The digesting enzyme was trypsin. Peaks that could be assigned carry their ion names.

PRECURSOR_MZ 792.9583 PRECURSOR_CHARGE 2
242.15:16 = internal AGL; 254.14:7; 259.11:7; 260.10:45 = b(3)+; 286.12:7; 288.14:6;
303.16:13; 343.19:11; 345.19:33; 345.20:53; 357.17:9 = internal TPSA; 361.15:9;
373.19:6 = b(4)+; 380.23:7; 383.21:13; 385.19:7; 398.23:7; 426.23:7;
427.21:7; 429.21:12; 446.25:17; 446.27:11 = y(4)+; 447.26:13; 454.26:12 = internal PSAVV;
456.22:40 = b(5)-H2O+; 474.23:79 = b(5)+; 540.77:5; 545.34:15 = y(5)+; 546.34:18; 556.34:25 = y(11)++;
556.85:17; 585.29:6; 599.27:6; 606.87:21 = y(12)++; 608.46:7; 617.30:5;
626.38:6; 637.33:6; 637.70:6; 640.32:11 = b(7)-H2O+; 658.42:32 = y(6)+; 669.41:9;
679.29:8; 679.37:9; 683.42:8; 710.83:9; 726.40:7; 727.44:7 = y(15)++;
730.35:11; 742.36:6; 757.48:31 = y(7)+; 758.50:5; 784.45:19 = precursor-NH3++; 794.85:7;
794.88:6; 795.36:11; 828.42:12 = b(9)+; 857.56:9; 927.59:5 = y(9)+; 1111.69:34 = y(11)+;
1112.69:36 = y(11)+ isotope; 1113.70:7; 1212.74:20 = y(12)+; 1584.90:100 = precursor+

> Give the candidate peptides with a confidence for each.
MAGLTPSAVVIVATVR (confident)